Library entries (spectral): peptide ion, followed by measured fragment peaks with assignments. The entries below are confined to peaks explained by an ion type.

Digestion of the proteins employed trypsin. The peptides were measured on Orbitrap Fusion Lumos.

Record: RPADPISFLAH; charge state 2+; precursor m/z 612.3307
120.081 17 F immonium
156.077 100 y1
183.150 2 internal PI-CO
207.114 3 internal SF-CO
209.103 10 y2-H2O
211.144 2 internal PI
227.114 37 y2
235.109 2 internal SF
284.125 2 internal PAD
298.177 2 internal PIS
340.199 5 y3
381.176 3 internal PADP
422.215 3 b4-H2O
423.200 10 b4-NH3
440.225 84 b4
445.244 3 internal PISF
487.267 2 y4
574.299 3 y5
622.367 4 a6
650.361 9 b6
719.383 29 b7-H2O
737.393 26 b7
784.435 13 y7
856.466 21 a8
884.458 56 b8
969.552 48 a9
997.544 38 b9
1040.589 71 a10
1050.571 3 b10-H2O
1051.559 5 b10-NH3
1068.582 73 b10
1223.652 52 precursor
Match confidence: very high

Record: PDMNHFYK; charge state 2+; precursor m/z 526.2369
110.071 99 H immonium
120.081 100 F immonium
129.103 45 y1-H2O
130.087 31 y1-NH3
136.076 54 Y immonium
147.113 55 y1
185.092 31 a2
213.088 47 b2
298.119 18 b5++
310.178 26 y2
383.151 24 internal MNH
457.248 23 y3
458.172 14 b4
498.181 26 internal DMNH
567.236 27 a5
594.306 17 y4
595.236 46 b5
708.354 23 y5
714.301 19 a6
742.301 25 b6
839.394 43 y6
937.395 16 y7-NH3
954.421 86 y7
Match confidence: very high